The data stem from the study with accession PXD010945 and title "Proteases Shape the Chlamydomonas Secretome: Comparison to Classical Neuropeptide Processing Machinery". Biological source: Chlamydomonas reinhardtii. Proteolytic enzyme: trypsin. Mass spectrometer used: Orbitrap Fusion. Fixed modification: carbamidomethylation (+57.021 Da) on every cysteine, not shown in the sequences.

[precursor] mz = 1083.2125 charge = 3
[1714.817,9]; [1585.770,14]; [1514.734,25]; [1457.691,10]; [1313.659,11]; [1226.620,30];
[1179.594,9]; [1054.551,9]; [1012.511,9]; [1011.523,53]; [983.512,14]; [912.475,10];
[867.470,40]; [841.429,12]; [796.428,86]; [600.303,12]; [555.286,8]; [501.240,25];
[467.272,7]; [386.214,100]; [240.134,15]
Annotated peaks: 386.21 -> y4, 501.24 -> y5 +D, 600.30 -> y6 +V, 796.43 -> y8 +PV, 867.47 -> y9 +A, 1011.52 -> y11 +GS, 1226.62 -> y14 +GSA, 1313.66 -> y15 +S, 1457.69 -> y17 +GS, 1514.73 -> y18 +G, 1585.77 -> y19 +A, 841.43 -> b10, 912.48 -> b11 +A, 983.51 -> b12 +A, 1054.55 -> b13 +A, 240.13 -> internal-AAP
Potential peptides:
1. VLSEAAGAAAAAAAAPAAVGAAGGSSGSAGSAPVVDGPGR - 90%
Mods: none; Calculated monoisotopic mass: 3246.6229 Da; Error: -2.2 ppm; Explained intensity: 92%; Precursor neutral mass: 3246.616 Da; Order not fixed by the main ion series: V1-A10, A14-A21, G24-S25, G27-A29, G30-S31, P33-V34, G37-R40